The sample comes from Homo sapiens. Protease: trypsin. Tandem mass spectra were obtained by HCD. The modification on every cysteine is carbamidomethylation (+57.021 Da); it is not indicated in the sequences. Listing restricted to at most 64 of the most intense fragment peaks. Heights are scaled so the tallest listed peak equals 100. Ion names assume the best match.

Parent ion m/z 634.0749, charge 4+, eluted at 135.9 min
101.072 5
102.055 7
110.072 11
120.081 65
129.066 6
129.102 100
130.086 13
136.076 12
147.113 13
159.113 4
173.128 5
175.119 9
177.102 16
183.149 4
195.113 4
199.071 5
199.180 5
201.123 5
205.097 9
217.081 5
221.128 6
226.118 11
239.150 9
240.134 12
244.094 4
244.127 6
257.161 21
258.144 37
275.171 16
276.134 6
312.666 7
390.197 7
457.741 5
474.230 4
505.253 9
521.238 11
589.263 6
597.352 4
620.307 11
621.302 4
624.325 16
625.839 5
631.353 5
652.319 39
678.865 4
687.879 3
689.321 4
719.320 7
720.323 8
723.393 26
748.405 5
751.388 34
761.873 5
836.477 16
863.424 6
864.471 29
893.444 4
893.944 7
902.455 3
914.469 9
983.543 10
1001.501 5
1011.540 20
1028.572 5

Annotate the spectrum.
101.07: Q immonium
102.06: E immonium
120.08: F immonium
129.10: y1-H2O
130.09: y1-NH3
147.11: y1
177.10: internal GF-CO
199.07: internal ES-H2O
205.10: internal GF
217.08: internal ES
244.09: internal DQ
244.13: b5-H2O++
257.16: y2-H2O
258.14: y2-NH3
275.17: y2
390.20: y3
505.25: b5
521.24: y4
620.31: y5
624.33: a6
625.84: b11-H2O++
652.32: b6
723.39: a7
748.41: y6
751.39: b7
761.87: y13++
836.48: a8
863.42: y7
864.47: b8
893.44: b16++
893.94: b16++ iso1
983.54: a9
1011.54: b9

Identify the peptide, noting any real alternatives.
SRGFGFVLFKESESVDKVMDQK
Confidence: 0.99

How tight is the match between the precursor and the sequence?
Computed m/z 634.0743, giving +0.9 ppm error.